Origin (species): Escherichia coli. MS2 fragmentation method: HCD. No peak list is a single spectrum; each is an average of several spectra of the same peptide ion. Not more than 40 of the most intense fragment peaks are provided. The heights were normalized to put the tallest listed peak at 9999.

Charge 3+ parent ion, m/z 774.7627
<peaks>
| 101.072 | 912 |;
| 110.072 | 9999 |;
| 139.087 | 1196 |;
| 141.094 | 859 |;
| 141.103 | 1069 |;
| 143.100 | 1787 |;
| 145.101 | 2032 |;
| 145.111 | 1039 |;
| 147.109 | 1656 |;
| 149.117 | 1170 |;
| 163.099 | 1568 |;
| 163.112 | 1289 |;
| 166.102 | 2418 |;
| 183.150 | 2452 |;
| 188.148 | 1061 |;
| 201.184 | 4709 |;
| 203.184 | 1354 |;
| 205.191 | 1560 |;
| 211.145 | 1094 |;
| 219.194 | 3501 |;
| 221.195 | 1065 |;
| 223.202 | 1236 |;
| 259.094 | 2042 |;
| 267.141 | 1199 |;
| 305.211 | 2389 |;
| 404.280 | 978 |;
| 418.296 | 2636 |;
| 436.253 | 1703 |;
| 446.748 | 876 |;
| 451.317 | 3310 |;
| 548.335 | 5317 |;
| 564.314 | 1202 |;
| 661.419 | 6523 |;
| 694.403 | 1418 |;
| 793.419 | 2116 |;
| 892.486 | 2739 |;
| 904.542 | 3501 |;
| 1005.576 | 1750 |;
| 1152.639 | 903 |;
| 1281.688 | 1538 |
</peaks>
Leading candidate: [iTRAQ8plex]-MQTQVLFEHPLNEK[iTRAQ8plex]
How sure: 0.99
PTMs: an iTRAQ 8-plex tag on the N-terminus and an iTRAQ 8-plex tag on K14
Monoisotopic mass: 2321.2663 Da
Intensity explained: 38%
From protein: Cell division protein ZapD (zapD, P36680)
Protein's organism: Escherichia coli
Annotation: imm Q at 101.07, imm H at 110.07, tag ion at 305.21, b1 at 436.25, y1 at 451.32, b2 at 564.31, y3 at 694.40, b4 at 793.42, b5 at 892.49, y5 at 904.54, b6 at 1005.58, b7 at 1152.64, b8 at 1281.69